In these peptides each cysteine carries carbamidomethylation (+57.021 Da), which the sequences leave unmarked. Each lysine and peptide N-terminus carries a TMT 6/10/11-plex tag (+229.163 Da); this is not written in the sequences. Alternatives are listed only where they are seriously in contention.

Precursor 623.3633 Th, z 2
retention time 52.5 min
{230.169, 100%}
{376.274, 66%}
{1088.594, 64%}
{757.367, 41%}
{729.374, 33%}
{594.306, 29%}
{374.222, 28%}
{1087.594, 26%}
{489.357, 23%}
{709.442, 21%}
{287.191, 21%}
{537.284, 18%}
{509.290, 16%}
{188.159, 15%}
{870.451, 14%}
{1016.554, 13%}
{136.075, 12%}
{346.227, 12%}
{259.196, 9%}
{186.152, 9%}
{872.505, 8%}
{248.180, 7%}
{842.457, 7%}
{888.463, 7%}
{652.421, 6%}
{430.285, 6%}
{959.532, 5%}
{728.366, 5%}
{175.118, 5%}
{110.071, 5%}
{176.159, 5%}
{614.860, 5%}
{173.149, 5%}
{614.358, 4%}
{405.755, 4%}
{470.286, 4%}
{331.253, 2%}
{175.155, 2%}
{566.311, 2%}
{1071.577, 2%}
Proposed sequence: GSYGYIK [99%]
Chemical formula: C53[13C]8H94N10[15N]2O15
Theoretical neutral mass: 1244.7171 Da
Error: -4.0 ppm
Intensity explained: 72%
Bond coverage: 6 of 6
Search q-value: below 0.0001
Source protein: FYN-binding protein 1 (Fyb1, O35601)
Protein's organism: Mus musculus
Precursor neutral mass: 1244.712 Da
Order not shown by the fragments: none
Peaks accounted for: Y immonium 136.075, intact tag 230.169, a1 259.196, b1 287.191, a2 346.227, b2 374.222, y1 376.274, y2 489.357, a3 509.290, b3 537.284, a4 566.311, b4 594.306, prec-H2O²⁺ 614.358, prec-H2O²⁺ isotope 614.860, y3 652.421, y4 709.442, a5 729.374, b5 757.367, a6 842.457, b6 870.451, y5 872.505, y6 959.532

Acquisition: The specimen is from Mus musculus. Affinity purification of biotin-tagged PI3K p110δ from primary mouse CD4+ T cells, compared with control purifications from BirA-only mice, identifies the p110δ interactome. Purifications from unstimulated and TCR-stimulated cells were compared, and the interactome of naïve CD4+ T cells was compared with that of IL-2-expanded T cell blasts. Three independent experiments were TMT10plex-labelled and pooled. Experimental condition: material: CD4+ T cell blasts; extract: streptavidin affinity purification; mixed: p110δ-AviTag vs control pull-down, unstimulated vs TCR-stimulated. The digesting enzyme was trypsin. Instrument: Q Exactive Plus (fragmentation by HCD).